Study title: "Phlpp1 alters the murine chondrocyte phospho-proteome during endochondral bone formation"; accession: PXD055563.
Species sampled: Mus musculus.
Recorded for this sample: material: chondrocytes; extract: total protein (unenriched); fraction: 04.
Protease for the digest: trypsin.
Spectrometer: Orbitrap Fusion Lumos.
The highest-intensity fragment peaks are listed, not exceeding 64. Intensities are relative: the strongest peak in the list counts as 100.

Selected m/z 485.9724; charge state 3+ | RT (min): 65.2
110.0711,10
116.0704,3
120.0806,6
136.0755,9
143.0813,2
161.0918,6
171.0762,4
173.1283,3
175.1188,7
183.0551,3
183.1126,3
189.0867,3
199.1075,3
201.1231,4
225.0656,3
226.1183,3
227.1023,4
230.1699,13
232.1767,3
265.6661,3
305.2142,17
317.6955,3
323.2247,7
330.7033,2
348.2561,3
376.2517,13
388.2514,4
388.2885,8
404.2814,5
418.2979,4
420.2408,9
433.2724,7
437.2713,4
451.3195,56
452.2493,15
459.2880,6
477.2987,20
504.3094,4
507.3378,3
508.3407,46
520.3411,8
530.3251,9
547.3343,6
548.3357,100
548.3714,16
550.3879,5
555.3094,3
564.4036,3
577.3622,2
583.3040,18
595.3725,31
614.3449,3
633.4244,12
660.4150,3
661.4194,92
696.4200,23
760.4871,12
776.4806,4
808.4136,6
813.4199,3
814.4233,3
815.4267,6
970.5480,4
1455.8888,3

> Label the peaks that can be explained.
161.0918 → int. TS-CO
171.0762 → int. TS-H2O
173.1283 → int. VT-CO
183.1126 → int. VT-H2O
189.0867 → int. TS
201.1231 → int. VT
305.2142 → tag ion
348.2561 → a1
376.2517 → b1
451.3195 → y1
459.2880 → b2-H2O
477.2987 → b2
508.3407 → y2
520.3411 → a3
530.3251 → b3-H2O
548.3357 → b3
577.3622 → y3-H2O
595.3725 → y3
633.4244 → a4
661.4194 → b4
696.4200 → y4
760.4871 → b5

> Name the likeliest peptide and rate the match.
#1 [+304.2071]-ATALVTSGK[+304.2071]: firm

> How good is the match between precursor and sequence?
m/z (calc) = 485.9724; error = 0.0 ppm.

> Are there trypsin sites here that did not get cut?
None present.